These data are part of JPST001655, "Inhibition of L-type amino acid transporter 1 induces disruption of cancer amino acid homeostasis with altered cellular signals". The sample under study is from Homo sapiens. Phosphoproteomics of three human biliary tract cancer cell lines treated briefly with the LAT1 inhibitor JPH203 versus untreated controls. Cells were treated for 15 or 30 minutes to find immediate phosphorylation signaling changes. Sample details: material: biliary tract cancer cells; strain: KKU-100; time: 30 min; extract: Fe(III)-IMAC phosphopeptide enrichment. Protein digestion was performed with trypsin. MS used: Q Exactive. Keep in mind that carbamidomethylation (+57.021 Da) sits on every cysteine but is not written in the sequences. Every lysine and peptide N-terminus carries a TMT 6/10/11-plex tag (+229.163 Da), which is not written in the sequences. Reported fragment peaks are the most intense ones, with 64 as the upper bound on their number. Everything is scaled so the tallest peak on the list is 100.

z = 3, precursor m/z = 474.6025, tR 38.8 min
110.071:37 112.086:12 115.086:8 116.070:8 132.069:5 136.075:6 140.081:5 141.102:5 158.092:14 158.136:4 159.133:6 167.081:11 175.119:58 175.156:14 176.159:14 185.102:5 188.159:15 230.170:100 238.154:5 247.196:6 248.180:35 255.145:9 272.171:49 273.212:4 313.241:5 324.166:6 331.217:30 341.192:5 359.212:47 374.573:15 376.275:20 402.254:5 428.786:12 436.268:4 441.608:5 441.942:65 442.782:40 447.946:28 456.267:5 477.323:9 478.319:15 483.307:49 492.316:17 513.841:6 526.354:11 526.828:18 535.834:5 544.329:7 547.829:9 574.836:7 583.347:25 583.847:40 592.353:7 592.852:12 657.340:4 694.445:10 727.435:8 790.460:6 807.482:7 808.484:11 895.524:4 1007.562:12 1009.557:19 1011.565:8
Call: EPAKVS(ph)PR, confident
Modifications: phosphorylation on S6; Precursor mass error: +0.8 ppm; Share of listed intensity explained: 50%; Bond coverage: 6 of 7; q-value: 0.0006; Organism: Homo sapiens; Order not shown by the fragments: A3-K4
Ion assignments: 112.086 imm. R-NH3 | 158.092 y_1-NH3 | 175.119 y_1 | 230.170 cleaved tag | 255.145 y_2-NH3 | 272.171 y_2 | 331.217 a_1 | 341.192 y_3-H3PO4 | 359.212 b_1 | 441.942 p-H3PO4 3+ | 442.782 b_4 2+ | 456.267 b_2 | 483.307 b_5-H2O 2+ | 492.316 b_5 2+ | 526.354 int(PAK) | 526.828 b_6-H3PO4 2+